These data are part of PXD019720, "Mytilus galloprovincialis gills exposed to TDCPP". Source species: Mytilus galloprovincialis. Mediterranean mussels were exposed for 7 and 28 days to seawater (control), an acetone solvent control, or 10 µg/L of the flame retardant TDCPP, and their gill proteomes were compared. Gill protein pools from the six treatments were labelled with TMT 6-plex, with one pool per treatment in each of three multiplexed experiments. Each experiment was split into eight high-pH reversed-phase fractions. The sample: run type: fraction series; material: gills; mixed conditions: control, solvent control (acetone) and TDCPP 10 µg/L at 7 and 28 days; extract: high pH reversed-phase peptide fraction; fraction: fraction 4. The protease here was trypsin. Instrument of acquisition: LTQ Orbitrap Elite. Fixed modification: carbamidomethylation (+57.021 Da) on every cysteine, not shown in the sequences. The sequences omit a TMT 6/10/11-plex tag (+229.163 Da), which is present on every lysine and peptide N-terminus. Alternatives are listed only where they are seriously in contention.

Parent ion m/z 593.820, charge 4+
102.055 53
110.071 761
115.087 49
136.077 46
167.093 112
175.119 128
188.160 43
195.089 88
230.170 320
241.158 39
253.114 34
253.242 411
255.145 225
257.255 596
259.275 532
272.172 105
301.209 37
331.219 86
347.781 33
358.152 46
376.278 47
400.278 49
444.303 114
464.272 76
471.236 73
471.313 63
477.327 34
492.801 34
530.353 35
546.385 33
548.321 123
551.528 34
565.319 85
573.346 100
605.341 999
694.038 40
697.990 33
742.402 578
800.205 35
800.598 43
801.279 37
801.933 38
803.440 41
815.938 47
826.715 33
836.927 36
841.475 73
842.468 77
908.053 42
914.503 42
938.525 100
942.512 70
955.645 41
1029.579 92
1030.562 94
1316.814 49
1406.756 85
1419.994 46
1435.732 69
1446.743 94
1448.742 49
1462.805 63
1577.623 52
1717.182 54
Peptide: TIETERPYNTPVHGYIPR
Certainty: 0.99
Calculated mass: 2371.2487 Da
Explained intensity: 55%
Backbone bonds with an ion: 11 of 17
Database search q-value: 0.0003
Residues the ladder does not order: T4-E5, R6-T10, Y15-I16
Ion assignments:
- y1 +R, 175.119
- y2 +P, 272.172
- y4 +YI, 548.321
- y5 +G, 605.341
- y6 +H, 742.402
- y7 +V, 841.475
- y8 +P, 938.525
- b1 +T, 331.219
- b2 +I, 444.303
- b3 +E, 573.346
- b5 +TE, 803.440
- b12++, 815.938
- y2-NH3, 255.145
- b6-NH3, 942.512
- internal HG-CO, 167.093
- internal HG, 195.089
- internal HGY, 358.152
- internal HGYI, 471.236
- imm(E), 102.055
- imm(H), 110.071
- imm(Y), 136.077
- cleaved tag, 230.170